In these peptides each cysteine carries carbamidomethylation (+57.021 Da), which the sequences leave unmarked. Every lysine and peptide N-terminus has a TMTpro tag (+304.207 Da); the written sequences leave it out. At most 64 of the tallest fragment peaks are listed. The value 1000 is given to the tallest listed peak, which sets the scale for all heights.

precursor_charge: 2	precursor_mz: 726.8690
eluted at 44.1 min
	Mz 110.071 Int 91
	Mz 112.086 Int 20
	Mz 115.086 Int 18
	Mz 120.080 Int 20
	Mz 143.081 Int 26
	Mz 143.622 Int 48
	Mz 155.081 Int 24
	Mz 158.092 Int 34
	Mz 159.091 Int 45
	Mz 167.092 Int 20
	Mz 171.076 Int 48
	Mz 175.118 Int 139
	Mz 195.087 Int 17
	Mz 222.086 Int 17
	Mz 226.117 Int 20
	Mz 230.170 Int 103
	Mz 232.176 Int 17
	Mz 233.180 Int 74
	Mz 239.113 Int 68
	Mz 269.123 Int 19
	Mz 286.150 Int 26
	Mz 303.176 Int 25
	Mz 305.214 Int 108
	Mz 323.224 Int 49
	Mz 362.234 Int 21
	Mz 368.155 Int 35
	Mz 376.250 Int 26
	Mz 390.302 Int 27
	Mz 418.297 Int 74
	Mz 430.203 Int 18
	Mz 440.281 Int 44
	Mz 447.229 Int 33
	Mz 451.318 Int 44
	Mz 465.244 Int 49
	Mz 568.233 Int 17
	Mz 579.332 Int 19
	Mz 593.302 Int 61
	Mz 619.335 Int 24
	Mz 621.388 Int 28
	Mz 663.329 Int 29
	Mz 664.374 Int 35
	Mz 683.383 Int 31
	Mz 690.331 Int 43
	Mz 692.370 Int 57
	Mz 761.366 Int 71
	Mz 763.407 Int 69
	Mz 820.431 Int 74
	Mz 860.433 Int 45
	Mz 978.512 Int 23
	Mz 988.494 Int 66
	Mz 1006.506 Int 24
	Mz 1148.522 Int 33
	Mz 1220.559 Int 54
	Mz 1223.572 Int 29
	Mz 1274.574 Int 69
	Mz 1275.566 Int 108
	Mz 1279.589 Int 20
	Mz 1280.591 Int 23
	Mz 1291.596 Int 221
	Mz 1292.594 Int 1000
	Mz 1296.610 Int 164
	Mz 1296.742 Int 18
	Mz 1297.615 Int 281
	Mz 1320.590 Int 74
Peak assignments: 112.086 R-NH3 immonium | 158.092 y(1)-NH3 | 159.091 W immonium | 175.118 y(1) | 286.150 y(2)-NH3 | 303.176 y(2) | 305.214 whole tag | 430.203 y(4)-NH3 | 447.229 y(4) | 465.244 b(1) | 593.302 b(2) | 664.374 a(3) | 690.331 y(6) | 692.370 b(3) | 761.366 y(7) | 763.407 b(4) | 820.431 b(5) | 860.433 y(8) | 978.512 a(6) | 988.494 y(9) | 1006.506 b(6)
Leading candidate: CQVAGWGSQR
Conf.: confident
Modified residues: only the fixed ones; Precursor mass error: -2.0 ppm; Explained intensity: 25%; Backbone bonds with an ion: 8 of 9; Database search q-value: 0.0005; Observed mass: 1451.723 Da; Stretches of unproven order: G7-S8

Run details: This sample is of Homo sapiens origin. Proteolysis: trypsin. Setup: Orbitrap Exploris 480, HCD.